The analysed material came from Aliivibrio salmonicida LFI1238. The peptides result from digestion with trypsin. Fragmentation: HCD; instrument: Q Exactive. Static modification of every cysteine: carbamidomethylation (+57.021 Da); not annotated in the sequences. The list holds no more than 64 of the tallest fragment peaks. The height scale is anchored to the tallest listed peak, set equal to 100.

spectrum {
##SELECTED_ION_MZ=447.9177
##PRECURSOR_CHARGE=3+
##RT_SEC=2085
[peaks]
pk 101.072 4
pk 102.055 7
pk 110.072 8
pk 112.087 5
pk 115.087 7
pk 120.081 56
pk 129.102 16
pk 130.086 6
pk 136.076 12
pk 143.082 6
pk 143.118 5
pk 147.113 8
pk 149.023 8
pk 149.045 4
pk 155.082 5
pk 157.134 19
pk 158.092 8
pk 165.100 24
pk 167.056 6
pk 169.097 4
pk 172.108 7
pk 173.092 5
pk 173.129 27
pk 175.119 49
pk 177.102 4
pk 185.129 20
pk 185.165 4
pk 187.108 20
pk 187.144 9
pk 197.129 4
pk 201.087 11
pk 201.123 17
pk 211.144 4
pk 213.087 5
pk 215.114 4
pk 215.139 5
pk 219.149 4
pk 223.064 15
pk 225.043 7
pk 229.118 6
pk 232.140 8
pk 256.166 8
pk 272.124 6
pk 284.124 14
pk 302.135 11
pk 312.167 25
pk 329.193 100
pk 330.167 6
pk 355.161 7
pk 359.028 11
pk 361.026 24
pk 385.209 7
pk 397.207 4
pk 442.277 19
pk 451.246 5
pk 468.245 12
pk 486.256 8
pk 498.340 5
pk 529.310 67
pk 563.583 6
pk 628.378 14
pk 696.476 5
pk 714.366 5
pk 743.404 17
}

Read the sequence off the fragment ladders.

Given a precursor m/z of 447.9177 and a charge of 3+, the neutral mass equals 1340.731 Da.

y-ion series, C-terminus onward, starting at 19.018 (water plus a proton):
y1 175.119: +156.101 = R
y2 232.140: +57.021 = G
y3 329.193: +97.053 = P
y4 442.277: +113.084 = L/I
y5 529.310: +87.033 = S
y6 628.378: +99.068 = V
y7 743.404: +115.026 = D
Whole peptide (MH+) minus the last y ion: 598.33 = residues not identified by this step

b ions read from the N-terminal end; the starting point is a proton (1.007):
b2 185.129: +184.122 = possibly A + L/I (order not shown)
b3 256.166: +71.037 = A
b4 385.209: +129.043 = E
b5 486.256: +101.047 = T
b7 714.366: +228.110 = possibly D + L/I, or E + V, or M + P (order not shown)

Given the precursor mass, the b ion at 486.256 and the y ion at 743.404 break bonds that are 113.09 apart: L/I

Together the steps give [184.122]AETLDVSLPGR, with each open stretch written as its mass. L = Leu or Ile.

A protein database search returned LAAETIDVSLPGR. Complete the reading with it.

184.122: LA, 184.121 by calculation
Total: 1340.730 Da calculated, 1340.731 Da from the precursor.

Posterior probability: 99%
Peak assignments: 102.055 imm E, 112.087 imm R-NH3, 115.087 internal-AA-CO, 143.082 internal-AA, 155.082 internal-PG, 157.134 a(2), 158.092 y(1)-NH3, 165.100 y(3)²⁺, 169.097 internal-VS-H2O, 173.092 internal-AE-CO, 173.129 internal-SL-CO, 175.119 y(1), 185.129 b(2), 187.108 internal-VS, 187.144 internal-TI-CO, 197.129 internal-TI-H2O, 201.087 internal-AE, 201.123 internal-SL, 211.144 internal-LP, 215.114 y(2)-NH3, 215.139 internal-TI, 229.118 internal-ID, 232.140 y(2), 256.166 b(3), 272.124 internal-AAE, 284.124 internal-AET-H2O, 302.135 internal-AET, 312.167 y(3)-NH3, 329.193 y(3), 330.167 internal-TID, 385.209 b(4), 442.277 y(4), 468.245 b(5)-H2O, 486.256 b(5), 529.310 y(5), 628.378 y(6), 714.366 b(7), 743.404 y(7)